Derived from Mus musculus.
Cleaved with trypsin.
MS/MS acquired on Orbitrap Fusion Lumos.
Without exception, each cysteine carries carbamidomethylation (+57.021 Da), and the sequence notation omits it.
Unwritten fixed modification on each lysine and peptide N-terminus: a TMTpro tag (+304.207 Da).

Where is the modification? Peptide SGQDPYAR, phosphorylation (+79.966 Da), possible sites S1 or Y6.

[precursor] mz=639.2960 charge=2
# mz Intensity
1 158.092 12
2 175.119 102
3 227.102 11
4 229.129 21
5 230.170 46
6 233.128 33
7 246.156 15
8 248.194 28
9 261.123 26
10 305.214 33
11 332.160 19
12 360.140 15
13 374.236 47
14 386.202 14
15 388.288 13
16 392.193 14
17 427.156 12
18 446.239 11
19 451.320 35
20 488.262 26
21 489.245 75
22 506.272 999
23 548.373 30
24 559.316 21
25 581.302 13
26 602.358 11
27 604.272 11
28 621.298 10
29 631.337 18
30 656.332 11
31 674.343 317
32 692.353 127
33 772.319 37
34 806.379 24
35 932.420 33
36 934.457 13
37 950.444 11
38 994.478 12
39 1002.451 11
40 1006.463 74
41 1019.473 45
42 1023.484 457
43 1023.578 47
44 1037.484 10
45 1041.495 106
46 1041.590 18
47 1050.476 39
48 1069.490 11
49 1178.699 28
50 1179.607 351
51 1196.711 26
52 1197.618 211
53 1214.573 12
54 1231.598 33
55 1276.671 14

The residue carrying it is S1: S[+79.9663]GQDPYAR. Compatible with y4 at 506.272, b4 at 772.319 and y7 at 806.379: S1. Not compatible: Y6.

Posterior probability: 0.99
Identified fragments: 175.119: y1, 246.156: y2, 506.272: y4, 621.298: y5, 806.379: y7, 772.319: b4, 158.092: y1-NH3, 229.129: y2-NH3, 392.193: y3-NH3, 488.262: y4-H2O, 489.245: y4-NH3, 604.272: y5-NH3, 559.316: b3-H3PO4, 674.343: b4-H3PO4, 934.457: b6-H3PO4, 233.128: internal PY-CO, 261.123: internal PY, 332.160: internal PYA, 305.214: tag ion